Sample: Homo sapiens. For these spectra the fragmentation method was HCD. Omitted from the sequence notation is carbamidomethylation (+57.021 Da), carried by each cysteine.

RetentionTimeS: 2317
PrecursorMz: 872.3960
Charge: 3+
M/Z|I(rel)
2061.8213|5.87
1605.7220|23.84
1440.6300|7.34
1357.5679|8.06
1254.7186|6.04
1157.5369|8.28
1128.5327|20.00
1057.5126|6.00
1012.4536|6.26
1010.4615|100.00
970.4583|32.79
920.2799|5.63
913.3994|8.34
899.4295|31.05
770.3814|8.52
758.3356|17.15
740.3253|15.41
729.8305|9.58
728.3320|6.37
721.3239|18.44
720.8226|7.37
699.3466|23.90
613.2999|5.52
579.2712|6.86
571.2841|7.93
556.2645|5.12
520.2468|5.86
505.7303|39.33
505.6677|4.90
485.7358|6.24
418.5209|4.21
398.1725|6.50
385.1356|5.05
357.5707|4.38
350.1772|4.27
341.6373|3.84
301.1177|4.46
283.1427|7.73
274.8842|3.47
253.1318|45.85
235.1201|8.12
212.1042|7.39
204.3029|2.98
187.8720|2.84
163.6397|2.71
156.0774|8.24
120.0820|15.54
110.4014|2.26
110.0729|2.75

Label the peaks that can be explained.
  156.0774 y1
  253.1318 y2
  613.2999 y6
  728.3320 y7
  913.3994 y9
  1010.4615 y10
  505.7303 y10²⁺
  1157.5369 y11
  579.2712 y11²⁺
  571.2841 b5
  699.3466 b6
  350.1772 b6²⁺
  770.3814 b7
  899.4295 b8
  970.4583 b9
  485.7358 b9²⁺
  1057.5126 b10
  1128.5327 b11
  729.8305 b14²⁺
  1605.7220 b15
  235.1201 y2-H2O
  520.2468 b10-H2O²⁺
  556.2645 b11-NH3²⁺
  1440.6300 b14-H2O
  720.8226 b14-H2O²⁺
  721.3239 b14-NH3²⁺
  212.1042 internal PN
  283.1427 internal PNA
  301.1177 internal AND
  398.1725 internal PNAD
  110.0729 immonium H
  120.0820 immonium F

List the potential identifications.
REDGIQAEASANDTFPNADSSSVPH
Confidence: almost certain
Alternative assignments: none

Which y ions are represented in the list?
y1, y2, y6, y7, y9, y10 and y11.

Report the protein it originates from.
UDP-N-acetylglucosamine transferase subunit ALG13 (ALG13, Q9NP73), residues 1038 to 1062.

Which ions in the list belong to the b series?
b5, b6, b7, b8, b9, b10, b11, b14 and b15.